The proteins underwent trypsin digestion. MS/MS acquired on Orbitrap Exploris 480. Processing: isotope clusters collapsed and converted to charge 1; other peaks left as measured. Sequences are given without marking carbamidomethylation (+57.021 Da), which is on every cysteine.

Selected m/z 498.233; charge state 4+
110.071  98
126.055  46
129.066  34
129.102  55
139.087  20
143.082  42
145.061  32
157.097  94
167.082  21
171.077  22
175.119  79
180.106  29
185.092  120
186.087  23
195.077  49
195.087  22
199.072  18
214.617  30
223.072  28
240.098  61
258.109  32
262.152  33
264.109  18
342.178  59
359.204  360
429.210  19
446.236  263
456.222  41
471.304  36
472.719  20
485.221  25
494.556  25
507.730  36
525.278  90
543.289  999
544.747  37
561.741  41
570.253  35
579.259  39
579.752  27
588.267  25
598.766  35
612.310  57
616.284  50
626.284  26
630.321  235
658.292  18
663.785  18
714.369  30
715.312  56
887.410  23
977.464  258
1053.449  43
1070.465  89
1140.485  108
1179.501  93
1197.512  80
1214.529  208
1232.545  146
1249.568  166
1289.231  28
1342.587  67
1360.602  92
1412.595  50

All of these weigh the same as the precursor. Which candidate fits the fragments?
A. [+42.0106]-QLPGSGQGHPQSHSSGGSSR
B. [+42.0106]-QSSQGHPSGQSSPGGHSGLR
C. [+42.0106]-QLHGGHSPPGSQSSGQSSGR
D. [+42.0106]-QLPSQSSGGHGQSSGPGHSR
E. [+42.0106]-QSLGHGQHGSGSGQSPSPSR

Choose E, [+42.0106]-QSLGHGQHGSGSGQSPSPSR.

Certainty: 90%
Assigned peaks: 110.071 [Imm-H], 143.082 [a1], 145.061 [int(GS)], 157.097 [int(SP-CO)], 167.082 [int(SP-H2O)], 171.077 [b1], 175.119 [y1], 180.106 [y3 2+], 185.092 [int(SP)], 186.087 [int(GQ)], 195.087 [int(GH)], 214.617 [y4-H2O 2+], 240.098 [b2-H2O], 258.109 [b2], 262.152 [y2], 342.178 [y3-NH3], 359.204 [y3], 429.210 [y4-NH3], 446.236 [y4], 472.719 [b9 2+], 525.278 [y5-H2O], 543.289 [y5], 544.747 [b11 2+], 579.259 [b12-H2O 2+], 579.752 [b12-NH3 2+], 588.267 [b12 2+], 612.310 [y6-H2O], 630.321 [y6], 715.312 [b15-H2O 2+], 887.410 [b8], 1214.529 [b13-H2O], 1232.545 [b13], 1342.587 [b14-H2O], 1360.602 [b14]